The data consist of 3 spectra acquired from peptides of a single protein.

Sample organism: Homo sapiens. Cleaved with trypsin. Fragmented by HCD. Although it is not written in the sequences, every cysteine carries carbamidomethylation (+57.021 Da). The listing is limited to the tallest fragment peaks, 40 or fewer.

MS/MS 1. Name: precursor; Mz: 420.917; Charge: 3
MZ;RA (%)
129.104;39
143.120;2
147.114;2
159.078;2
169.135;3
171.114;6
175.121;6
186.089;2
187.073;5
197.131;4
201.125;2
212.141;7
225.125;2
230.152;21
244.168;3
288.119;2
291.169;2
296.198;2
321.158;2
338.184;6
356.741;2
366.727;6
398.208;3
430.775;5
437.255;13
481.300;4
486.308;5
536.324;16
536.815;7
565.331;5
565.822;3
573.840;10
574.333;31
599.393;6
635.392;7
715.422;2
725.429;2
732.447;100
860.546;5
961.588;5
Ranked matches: {"IGQ(+0.98)TKPVVVYR": 0.99}
Fragment assignments: 143.120 is a2; 159.078 is int GQ(+0.98)-CO; 169.135 is int PV-CO; 171.114 is b2; 175.121 is y1; 187.073 is int GQ(+0.98); 197.131 is int PV; 212.141 is int TK-H2O; 230.152 is int TK; 288.119 is int GQ(+0.98)T; 296.198 is int PVV; 321.158 is y2-NH3; 338.184 is y2; 366.727 is y6++; 430.775 is y7++; 437.255 is y3; 481.300 is y8++; 536.324 is y4; 536.815 is y9-H2O++; 565.331 is y10-H2O++; 565.822 is y10-NH3++; 574.333 is y10++; 635.392 is y5; 715.422 is y6-NH3; 725.429 is b7; 732.447 is y6; 860.546 is y7; 961.588 is y8

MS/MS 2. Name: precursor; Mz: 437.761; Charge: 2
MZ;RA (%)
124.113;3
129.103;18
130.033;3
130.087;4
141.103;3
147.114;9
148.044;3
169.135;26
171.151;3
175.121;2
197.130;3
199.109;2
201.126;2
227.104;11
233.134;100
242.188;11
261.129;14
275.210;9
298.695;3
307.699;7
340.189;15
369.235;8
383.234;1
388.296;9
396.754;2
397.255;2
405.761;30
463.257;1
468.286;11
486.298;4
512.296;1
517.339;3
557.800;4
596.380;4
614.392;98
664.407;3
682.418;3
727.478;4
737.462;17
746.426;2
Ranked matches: {"M(+15.99)LPELKK": 0.99}
Fragment assignments: 129.103 is y1-H2O; 130.087 is y1-NH3; 147.114 is y1; 197.130 is b2-CH4SO; 199.109 is int PE-CO; 227.104 is int PE; 233.134 is a2; 242.188 is int LK; 261.129 is b2; 275.210 is y2; 298.695 is y5-H2O++; 307.699 is y5++; 340.189 is int LPE; 388.296 is y3; 405.761 is p-CH4SO++; 468.286 is int PELK; 517.339 is y4; 596.380 is y5-H2O; 614.392 is y5; 664.407 is b6-CH4SO; 727.478 is y6

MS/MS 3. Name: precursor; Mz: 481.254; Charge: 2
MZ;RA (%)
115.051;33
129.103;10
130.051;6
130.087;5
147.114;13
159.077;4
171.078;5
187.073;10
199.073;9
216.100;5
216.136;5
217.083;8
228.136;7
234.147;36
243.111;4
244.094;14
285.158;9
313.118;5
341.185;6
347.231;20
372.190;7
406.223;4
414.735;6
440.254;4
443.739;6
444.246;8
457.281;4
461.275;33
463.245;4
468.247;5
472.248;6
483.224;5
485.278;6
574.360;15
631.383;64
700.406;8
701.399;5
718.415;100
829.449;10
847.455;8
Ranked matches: {"GGQ(+0.98)SGLNLSK": 0.99}
Fragment assignments: 115.051 is b2; 129.103 is y1-H2O; 130.087 is y1-NH3; 147.114 is y1; 159.077 is int GQ(+0.98)-CO; 187.073 is int GQ(+0.98); 199.073 is int Q(+0.98)S-H2O; 216.100 is a3; 216.136 is y2-H2O; 217.083 is int Q(+0.98)S; 228.136 is int LN; 234.147 is y2; 244.094 is b3; 285.158 is int GLN; 313.118 is b4-H2O; 347.231 is y3; 372.190 is int SGLN; 443.739 is y9-H2O++; 444.246 is y4-NH3; 461.275 is y4; 472.248 is p-H2O++; 483.224 is b6-H2O; 574.360 is y5; 631.383 is y6; 700.406 is y7-H2O; 718.415 is y7; 829.449 is y8-H2O; 847.455 is y8

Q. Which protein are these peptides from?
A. Lymphoid-specific helicase (HELLS, Q9NRZ9).

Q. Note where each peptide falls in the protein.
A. MLPELKK (607-613), IGQTKPVVVYR (711-721), GGQSGLNLSK (754-763).

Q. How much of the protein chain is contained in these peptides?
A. 3% of the sequence (28 out of 838 residues).